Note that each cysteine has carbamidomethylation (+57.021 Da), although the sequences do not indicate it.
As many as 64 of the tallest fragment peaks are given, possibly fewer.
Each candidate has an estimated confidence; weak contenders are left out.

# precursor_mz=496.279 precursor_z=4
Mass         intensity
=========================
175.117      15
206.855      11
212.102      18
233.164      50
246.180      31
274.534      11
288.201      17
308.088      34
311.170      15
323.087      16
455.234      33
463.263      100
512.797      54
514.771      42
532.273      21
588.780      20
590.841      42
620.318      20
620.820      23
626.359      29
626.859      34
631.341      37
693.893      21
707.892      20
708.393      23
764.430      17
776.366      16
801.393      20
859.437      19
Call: RLVRVEGDVVGAYLHGNK
Assignment confidence: 90%
Runners-up: -
Modifications: none
Chemical formula: C87H144N28O25
Stretches of unproven order: R1-D8, H15-K18
Fragment ions: {"y_4": 455.23, "b_8^2": 463.26, "b_9^2": 512.80, "b_11^2": 590.84, "b_12^2": 626.36, "b_12^2 M+1": 626.86, "b_13^2": 707.89, "b_13^2 M+1": 708.39, "b_14^2": 764.43, "y_8": 859.44}

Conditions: The peptides come from proteins digested with trypsin. Tandem mass spectra were obtained on Orbitrap Fusion Lumos by means of HCD fragmentation.